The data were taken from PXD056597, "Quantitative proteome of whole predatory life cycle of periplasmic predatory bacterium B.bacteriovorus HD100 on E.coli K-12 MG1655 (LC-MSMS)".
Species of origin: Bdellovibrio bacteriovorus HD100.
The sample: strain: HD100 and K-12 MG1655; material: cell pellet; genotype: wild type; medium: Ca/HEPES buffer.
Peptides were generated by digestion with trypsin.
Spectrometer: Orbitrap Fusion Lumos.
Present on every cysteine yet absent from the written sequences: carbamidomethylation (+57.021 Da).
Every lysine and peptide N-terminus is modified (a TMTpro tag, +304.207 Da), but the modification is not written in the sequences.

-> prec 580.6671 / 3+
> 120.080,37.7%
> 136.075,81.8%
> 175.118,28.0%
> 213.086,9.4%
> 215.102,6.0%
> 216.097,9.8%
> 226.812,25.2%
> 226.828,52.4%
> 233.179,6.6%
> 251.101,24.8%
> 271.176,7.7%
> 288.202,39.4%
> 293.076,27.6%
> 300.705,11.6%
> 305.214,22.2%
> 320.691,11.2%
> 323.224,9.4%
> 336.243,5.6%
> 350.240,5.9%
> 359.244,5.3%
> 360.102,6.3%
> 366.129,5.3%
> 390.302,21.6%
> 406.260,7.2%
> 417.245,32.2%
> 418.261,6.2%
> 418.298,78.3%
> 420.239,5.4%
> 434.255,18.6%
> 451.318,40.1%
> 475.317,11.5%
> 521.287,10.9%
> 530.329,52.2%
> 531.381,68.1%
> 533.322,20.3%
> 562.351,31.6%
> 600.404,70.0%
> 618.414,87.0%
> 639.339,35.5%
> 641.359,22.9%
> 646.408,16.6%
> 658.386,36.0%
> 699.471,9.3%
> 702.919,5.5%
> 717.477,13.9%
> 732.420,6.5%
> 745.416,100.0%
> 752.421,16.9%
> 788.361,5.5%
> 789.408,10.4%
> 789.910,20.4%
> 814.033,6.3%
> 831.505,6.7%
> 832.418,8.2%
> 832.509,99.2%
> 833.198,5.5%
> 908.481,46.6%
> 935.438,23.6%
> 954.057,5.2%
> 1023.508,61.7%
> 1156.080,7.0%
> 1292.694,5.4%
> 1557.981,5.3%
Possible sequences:
- LLSVDYSQIELR: 99%
Mods: only the fixed ones; Formula: C72[13C]7H131N17[15N]2O24; Precursor error: +0.3 ppm; Neutral mass: 1738.979 Da; Stretches of unproven order: none
Peak assignments: y(1) at 175.12; y(2) at 288.20; y(3) at 417.25; y(4) at 530.33; y(5) at 658.39; y(6) at 745.42; y(7) at 908.48; y(8) at 1023.51; b(1) at 418.30; b(2) at 531.38; b(3) at 618.41; b(4) at 717.48; b(5) at 832.51; y(2)-NH3 at 271.18; y(5)-NH3 at 641.36; y(5)-H2O++ at 320.69; b(3)-H2O at 600.40; b(4)-H2O at 699.47; a(1) at 390.30; int. VD at 215.10; int. SQ at 216.10; int. YS at 251.10; int. DYS at 366.13; immonium Y at 136.08; whole tag at 305.21